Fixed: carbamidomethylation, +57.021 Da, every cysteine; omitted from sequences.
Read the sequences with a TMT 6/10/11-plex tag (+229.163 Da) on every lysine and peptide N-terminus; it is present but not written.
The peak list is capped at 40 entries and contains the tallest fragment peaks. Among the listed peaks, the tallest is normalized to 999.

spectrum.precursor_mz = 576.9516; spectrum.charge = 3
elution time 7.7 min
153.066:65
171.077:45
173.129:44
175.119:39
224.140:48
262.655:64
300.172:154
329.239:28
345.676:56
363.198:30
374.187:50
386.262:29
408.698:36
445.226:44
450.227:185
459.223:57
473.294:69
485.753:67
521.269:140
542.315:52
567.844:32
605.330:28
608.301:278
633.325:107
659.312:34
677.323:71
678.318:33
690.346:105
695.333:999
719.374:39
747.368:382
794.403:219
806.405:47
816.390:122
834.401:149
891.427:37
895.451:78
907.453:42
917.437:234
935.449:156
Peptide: VGSCGGSTVSSASTSR (99%)
Modified residues: only the fixed ones; Elemental formula: C64[13C]4H118N21[15N]O28S; Monoisotopic mass: 1727.8311 Da; Matched intensity: 75%; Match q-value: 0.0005; Organism: Chlamydomonas reinhardtii
Annotation:
| m/z | ion |
|---|---|
| 175.119 | y1 |
| 329.239 | b1 |
| 363.198 | y3 |
| 386.262 | b2 |
| 473.294 | b3 |
| 521.269 | y5 |
| 605.330 | a4 |
| 608.301 | y6 |
| 633.325 | b4 |
| 677.323 | y7-H2O |
| 690.346 | b5 |
| 695.333 | y7 |
| 719.374 | a6 |
| 747.368 | b6 |
| 794.403 | y8 |
| 806.405 | a7 |
| 816.390 | b7-H2O |
| 834.401 | b7 |
| 895.451 | y9 |
| 907.453 | a8 |
| 917.437 | b8-H2O |
| 935.449 | b8 |

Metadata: Taxonomy: Chlamydomonas reinhardtii. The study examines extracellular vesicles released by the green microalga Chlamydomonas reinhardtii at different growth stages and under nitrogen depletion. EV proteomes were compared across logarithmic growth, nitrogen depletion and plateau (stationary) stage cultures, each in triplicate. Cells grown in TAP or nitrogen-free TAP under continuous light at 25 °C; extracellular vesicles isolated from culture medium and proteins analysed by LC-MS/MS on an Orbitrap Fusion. Sample conditions: material: extracellular vesicles from culture medium. The proteins had been digested by trypsin. Instrument: Orbitrap Fusion (fragmentation by HCD).